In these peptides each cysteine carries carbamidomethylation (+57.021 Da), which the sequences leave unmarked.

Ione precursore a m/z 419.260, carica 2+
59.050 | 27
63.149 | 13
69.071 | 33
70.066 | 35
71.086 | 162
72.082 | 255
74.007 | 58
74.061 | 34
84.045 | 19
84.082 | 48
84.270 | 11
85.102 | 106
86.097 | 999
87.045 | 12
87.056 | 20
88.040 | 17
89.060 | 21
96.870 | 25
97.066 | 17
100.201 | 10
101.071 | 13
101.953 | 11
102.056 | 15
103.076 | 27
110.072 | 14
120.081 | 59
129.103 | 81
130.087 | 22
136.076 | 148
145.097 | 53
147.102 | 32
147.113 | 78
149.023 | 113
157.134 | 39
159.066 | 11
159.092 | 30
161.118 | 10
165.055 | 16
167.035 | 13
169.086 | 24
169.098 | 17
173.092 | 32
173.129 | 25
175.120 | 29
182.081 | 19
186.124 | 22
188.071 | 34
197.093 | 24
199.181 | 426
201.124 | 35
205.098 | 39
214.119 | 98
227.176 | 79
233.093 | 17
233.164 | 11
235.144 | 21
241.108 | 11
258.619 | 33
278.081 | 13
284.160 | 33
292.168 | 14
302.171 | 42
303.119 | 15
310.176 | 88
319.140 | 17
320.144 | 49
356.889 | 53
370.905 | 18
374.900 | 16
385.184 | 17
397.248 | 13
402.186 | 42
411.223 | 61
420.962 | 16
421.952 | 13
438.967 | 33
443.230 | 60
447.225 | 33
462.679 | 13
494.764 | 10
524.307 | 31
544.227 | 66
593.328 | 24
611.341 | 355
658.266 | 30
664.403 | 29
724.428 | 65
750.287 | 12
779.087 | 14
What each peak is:
ion	m/z
y1 +K	147.113
y2 +Y	310.176
y3 +T	411.223
y4 +L	524.307
y5 +S	611.341
y6 +I	724.428
b2 +II	227.176
y1-18	129.103
y1-17	130.087
y2-18	292.168
y5-18	593.328
a2	199.181
int(IS-28)	173.129
int(IS)	201.124
int(SLT-18)	284.160
int(SLT)	302.171
immonium T	74.061
immonium K-17	84.082
immonium L/I	86.097
immonium Y	136.076
Putative peptide: IISLTYK
ID confidence: high
Modified residues: none
Explained intensity: 54%
Bonds covered: 6 of 6
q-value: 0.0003
Order not shown by the fragments: none

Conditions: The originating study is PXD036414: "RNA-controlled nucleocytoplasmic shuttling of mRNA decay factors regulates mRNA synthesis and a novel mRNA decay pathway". Biological source: Saccharomyces cerevisiae. Recorded for this sample: treatment: anti-FLAG pull-down (bait Xrn1-FLAG); extract: SDS-PAGE in-gel tryptic digest. Digestion of the proteins employed trypsin. Spectra were acquired by HCD fragmentation; the instrument was Q Exactive.